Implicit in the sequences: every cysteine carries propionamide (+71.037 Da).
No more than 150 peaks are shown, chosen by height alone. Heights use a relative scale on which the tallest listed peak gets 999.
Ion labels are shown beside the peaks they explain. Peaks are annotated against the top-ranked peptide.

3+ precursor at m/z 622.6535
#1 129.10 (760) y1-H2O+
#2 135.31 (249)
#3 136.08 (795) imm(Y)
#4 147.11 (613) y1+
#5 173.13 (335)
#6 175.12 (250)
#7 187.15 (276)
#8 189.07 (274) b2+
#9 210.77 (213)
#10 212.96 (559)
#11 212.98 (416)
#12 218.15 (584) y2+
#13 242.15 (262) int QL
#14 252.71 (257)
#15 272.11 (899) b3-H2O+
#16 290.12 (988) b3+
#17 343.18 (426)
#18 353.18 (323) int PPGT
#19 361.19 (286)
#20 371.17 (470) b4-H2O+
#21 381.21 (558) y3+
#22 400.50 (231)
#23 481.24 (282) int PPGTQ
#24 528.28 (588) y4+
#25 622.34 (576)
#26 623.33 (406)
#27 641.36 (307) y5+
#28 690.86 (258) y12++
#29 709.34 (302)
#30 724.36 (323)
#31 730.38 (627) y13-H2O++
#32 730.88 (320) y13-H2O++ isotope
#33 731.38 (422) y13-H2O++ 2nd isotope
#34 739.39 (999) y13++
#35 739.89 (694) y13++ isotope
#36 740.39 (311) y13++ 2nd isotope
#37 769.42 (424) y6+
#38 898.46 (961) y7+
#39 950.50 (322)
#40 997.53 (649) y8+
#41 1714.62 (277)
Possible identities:
* MGTVPPGTQVEQLFYAK | high
Modified residues: none | Calculated monoisotopic mass: 1864.9393 Da | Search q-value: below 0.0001 | Protein: Sideroflexin-2 (SFXN2, Q5EA43) | Measured neutral mass: 1864.939 Da | Order not fixed by the main ion series: M1-G2, P6-Q9

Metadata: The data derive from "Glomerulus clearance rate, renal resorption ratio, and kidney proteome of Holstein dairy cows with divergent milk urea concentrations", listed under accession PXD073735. The biological material was derived from Bos taurus. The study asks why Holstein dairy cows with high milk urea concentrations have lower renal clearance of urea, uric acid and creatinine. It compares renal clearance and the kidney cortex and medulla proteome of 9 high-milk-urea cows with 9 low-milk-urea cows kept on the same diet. The proteins had been digested by trypsin. Which instrument? Q Exactive HF.